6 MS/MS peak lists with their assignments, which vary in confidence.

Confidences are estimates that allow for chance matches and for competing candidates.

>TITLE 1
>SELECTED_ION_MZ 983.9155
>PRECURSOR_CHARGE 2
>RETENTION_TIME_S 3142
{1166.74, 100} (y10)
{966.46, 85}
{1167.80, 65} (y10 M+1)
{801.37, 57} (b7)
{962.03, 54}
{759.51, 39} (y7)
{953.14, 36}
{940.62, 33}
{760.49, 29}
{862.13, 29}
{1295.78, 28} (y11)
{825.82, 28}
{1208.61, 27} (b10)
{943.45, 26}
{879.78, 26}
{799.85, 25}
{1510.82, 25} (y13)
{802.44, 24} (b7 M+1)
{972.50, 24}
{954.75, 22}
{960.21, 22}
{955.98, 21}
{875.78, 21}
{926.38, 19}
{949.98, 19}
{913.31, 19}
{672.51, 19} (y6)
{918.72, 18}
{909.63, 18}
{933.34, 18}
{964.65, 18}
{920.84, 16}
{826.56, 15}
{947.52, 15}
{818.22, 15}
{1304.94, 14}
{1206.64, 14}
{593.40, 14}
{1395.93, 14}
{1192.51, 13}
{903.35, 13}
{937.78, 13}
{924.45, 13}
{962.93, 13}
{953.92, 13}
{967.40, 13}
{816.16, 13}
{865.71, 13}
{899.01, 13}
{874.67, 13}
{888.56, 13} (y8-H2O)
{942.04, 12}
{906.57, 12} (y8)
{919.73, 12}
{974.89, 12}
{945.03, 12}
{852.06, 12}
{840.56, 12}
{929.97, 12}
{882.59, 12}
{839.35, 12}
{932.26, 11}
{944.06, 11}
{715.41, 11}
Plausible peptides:
  C(triox)AFSSQEPYFSYSGAFK (very low)

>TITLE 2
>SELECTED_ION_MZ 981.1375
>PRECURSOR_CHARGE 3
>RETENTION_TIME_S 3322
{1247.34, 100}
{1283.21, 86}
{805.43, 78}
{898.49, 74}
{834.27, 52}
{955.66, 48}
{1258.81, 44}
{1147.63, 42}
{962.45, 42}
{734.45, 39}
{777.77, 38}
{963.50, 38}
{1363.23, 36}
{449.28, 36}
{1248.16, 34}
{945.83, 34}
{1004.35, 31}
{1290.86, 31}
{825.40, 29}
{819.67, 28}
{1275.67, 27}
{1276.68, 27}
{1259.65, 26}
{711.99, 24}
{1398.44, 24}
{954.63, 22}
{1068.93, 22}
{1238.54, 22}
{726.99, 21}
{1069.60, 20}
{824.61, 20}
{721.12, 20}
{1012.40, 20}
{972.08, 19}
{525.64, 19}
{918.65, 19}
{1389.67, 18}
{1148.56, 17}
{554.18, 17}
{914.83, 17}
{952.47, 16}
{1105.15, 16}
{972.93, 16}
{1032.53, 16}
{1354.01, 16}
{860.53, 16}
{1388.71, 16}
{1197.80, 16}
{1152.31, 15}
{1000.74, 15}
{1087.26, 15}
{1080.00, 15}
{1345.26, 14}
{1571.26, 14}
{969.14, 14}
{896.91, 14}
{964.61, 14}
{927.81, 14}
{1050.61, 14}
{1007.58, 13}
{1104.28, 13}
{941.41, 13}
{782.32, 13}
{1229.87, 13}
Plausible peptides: no confident match

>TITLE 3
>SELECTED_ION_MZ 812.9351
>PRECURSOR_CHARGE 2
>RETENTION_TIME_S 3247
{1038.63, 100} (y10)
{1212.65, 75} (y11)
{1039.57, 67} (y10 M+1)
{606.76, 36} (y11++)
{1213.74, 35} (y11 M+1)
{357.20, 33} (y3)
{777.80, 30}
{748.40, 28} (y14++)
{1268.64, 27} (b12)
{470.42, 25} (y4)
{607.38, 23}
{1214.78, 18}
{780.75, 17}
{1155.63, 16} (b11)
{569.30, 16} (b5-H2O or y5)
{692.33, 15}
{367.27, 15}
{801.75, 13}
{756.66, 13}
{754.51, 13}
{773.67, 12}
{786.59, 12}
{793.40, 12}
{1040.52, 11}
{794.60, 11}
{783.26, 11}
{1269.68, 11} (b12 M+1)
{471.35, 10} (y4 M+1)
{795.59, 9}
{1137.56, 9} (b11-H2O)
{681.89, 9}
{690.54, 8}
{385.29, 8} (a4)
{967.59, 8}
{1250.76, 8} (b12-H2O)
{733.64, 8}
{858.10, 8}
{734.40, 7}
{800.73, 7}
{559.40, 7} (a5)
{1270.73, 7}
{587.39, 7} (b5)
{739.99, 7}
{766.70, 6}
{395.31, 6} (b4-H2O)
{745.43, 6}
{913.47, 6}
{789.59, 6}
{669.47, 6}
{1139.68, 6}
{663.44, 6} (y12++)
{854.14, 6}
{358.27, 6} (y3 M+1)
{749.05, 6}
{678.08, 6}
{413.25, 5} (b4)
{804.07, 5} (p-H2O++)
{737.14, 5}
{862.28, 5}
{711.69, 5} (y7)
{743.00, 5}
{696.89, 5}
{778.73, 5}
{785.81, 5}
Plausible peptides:
  ELGIC(pam)PDDAAVIPIK (high)
Monoisotopic mass: 1623.8542 Da
Intensity explained: 59%

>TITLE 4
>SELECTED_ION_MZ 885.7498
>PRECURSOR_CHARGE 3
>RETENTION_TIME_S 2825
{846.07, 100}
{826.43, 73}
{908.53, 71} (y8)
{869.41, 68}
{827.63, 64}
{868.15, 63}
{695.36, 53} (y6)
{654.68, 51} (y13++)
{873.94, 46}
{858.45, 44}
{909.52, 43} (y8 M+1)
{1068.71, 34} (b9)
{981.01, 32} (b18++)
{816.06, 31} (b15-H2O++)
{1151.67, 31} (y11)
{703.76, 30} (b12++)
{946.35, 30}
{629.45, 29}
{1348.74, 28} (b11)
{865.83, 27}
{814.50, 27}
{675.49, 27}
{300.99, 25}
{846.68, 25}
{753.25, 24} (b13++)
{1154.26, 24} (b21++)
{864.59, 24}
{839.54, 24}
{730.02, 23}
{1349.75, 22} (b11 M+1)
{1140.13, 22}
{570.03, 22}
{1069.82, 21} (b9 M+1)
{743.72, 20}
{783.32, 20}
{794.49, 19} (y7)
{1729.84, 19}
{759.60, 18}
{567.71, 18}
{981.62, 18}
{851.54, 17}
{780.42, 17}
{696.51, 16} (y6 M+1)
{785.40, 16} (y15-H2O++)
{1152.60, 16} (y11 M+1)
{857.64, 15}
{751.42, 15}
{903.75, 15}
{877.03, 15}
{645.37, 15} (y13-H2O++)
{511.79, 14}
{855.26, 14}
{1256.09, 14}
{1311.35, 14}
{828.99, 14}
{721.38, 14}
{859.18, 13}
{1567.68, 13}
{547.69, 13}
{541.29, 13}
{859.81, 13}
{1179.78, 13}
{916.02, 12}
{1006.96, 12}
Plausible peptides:
  LLEGEEQRLC(triox)EGVGSVNVC(cam)VSSSR (very low)

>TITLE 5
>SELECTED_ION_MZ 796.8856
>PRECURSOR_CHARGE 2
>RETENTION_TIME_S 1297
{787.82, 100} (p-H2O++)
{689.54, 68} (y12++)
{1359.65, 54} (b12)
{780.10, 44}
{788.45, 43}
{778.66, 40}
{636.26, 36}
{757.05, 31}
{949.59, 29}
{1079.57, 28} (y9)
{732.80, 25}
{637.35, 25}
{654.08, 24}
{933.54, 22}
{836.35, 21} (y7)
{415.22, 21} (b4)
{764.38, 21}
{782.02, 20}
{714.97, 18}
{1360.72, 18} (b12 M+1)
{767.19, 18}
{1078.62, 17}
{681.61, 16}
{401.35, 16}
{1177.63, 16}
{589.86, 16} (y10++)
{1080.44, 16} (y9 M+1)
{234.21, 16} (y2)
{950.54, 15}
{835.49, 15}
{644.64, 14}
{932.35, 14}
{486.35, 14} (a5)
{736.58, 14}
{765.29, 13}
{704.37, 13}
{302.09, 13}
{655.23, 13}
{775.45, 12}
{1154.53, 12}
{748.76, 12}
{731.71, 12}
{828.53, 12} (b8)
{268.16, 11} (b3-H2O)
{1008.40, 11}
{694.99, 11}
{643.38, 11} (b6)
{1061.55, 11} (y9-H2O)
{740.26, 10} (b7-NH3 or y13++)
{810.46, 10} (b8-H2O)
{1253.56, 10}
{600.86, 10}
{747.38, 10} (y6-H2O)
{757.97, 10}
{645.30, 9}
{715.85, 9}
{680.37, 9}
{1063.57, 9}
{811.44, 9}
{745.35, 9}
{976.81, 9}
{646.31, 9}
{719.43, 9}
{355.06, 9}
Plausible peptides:
  LTAEVENAKC(cam)QN(deam)SK (high)
Monoisotopic mass: 1591.7512 Da
Intensity explained: 37%

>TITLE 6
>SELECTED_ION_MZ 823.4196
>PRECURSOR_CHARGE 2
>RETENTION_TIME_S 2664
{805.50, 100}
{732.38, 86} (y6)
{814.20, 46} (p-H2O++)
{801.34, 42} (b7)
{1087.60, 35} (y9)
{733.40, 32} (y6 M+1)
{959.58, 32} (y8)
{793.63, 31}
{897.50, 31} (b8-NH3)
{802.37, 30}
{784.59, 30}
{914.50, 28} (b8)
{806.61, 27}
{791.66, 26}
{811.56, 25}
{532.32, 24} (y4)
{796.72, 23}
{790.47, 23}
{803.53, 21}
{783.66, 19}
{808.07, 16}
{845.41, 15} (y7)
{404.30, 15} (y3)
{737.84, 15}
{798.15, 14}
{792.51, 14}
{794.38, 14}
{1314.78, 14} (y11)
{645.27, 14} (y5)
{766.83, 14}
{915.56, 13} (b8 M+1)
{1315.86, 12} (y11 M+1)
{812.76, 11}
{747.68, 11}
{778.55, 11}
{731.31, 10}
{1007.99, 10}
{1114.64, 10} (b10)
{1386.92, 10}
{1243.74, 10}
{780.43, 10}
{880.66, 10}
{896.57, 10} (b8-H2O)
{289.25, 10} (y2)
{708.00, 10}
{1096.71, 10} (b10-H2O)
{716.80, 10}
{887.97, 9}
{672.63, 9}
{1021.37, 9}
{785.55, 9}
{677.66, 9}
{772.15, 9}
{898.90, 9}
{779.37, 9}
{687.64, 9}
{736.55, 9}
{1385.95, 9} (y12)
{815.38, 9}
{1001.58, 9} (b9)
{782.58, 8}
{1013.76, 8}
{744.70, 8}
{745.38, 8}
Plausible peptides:
  M(ox)LANLQNISLQN(deam)NR (low)
  M(ox)LANLQNISLQ(deam)NNR (very low)
  M(ox)LANLQNISLQNN(deam)R (very low)
The fragments leave the site open.

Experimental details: Protease: trypsin. Setup: LTQ Orbitrap Elite, CID. MS2 resolution: low (0.5 m/z tolerance).